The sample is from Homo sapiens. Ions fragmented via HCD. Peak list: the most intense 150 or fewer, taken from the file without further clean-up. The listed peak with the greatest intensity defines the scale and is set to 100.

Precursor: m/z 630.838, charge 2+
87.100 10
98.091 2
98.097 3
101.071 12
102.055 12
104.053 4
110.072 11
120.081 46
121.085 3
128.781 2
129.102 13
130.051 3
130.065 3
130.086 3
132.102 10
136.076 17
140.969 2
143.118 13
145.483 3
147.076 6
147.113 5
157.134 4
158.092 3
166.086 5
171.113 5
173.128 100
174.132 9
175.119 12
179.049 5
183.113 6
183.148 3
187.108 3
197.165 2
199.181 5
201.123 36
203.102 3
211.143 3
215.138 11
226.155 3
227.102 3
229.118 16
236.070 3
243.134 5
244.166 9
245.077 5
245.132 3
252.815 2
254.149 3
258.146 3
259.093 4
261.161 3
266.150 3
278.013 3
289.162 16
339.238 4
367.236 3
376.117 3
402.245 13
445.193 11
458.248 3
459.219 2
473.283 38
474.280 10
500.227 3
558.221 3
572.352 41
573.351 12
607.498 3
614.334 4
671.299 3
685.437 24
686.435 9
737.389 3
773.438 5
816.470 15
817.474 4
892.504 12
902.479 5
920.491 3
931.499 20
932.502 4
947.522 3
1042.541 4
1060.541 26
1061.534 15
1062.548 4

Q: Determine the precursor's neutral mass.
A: Computed: 1259.661 Da. Method: (m/z − 1.00728) × 2.

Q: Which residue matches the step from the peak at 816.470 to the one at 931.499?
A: Subtraction gives 115.029, which matches the residue mass of aspartate (D) (115.027).

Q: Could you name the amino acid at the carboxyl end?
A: It is arginine (R).

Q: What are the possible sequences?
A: SIEDMLVAIGGR, probability 0.99

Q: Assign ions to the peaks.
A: 102.055 imm E, 104.053 imm M, 143.118 VA-CO internal, 158.092 y1-NH3+, 171.113 VA internal, 173.128 a2+, 174.132 a2+ isotope, 175.119 y1+, 183.113 b2-H2O+, 201.123 b2+, 215.138 IE-CO internal, 243.134 IE internal, 245.077 ED internal, 245.132 ML internal, 289.162 y3+, 376.117 EDM internal, 402.245 y4+, 445.193 b4+, 473.283 y5+, 558.221 b5-H2O+, 572.352 y6+, 573.351 y6+ isotope, 671.299 b6-H2O+, 685.437 y7+, 686.435 y7+ isotope, 816.470 y8+, 817.474 y8+ isotope, 931.499 y9+, 932.502 y9+ isotope, 1042.541 y10-H2O+, 1060.541 y10+

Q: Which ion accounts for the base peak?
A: Ion a2+ is the peak at m/z 173.128: the first 2 residues (SI), charge 1+, minus CO.

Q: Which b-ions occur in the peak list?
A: b2 and b4.